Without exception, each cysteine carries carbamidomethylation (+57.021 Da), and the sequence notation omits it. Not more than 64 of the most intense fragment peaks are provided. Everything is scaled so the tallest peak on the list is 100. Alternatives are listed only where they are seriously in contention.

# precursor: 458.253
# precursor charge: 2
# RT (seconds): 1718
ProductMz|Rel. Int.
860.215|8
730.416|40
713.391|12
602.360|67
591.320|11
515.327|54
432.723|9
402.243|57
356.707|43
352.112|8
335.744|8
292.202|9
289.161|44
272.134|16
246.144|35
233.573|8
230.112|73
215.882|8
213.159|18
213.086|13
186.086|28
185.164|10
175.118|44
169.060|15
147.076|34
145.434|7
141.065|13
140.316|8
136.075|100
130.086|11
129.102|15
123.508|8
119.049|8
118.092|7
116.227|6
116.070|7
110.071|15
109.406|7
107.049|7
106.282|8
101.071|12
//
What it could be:
  ANQSLINR (prob. 0.99)
Taxon: Brugia malayi; Residues whose order the peaks leave open: A1-N2
Matched peaks:
- y1 +R, 175.118
- y2 +N, 289.161
- y3 +I, 402.243
- y4 +L, 515.327
- y5 +S, 602.360
- y6 +Q, 730.416
- b2 +AN, 186.086
- y2-NH3, 272.134
- y6-NH3, 713.391
- y6-H2O(2+), 356.707
- b2-NH3, 169.060
- immonium Q, 101.071

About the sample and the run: organism=Brugia malayi. Conditions of this sample: material: whole worms; time: adult female; treatment: PNGase F deglycosylation in 18O water; extract: total tryptic peptides (no enrichment). Protease for the digest: trypsin. Instrument and fragmentation method: Q Exactive, HCD.